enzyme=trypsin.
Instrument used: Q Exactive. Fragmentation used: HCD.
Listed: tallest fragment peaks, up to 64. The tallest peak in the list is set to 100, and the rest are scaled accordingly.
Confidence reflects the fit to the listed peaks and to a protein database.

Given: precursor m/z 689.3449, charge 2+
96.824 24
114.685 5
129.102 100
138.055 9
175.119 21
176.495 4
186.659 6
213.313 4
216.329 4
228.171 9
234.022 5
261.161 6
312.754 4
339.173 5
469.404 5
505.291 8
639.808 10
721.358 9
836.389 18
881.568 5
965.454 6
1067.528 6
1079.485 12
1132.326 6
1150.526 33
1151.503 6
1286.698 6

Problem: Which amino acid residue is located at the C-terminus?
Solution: The residue is arginine (R).

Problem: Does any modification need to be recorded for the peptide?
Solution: No modification to report.

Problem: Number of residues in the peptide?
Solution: Its length is 12 residues.

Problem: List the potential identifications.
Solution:
1. VKADQDSEAMKR: 99%

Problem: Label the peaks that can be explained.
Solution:
y(1)	175.119
b(2)	228.171
y(4)	505.291
y(11)(2+)	639.808
y(6)	721.358
y(7)	836.389
y(9)	1079.485
y(10)	1150.526

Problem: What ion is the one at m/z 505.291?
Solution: m/z 505.291 is identified as y(4), representing the last 4 residues (AMKR), charge 1+.

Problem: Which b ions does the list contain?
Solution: b2.

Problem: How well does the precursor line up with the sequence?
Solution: The m/z calculates to 689.3432, so the error is +2.5 ppm.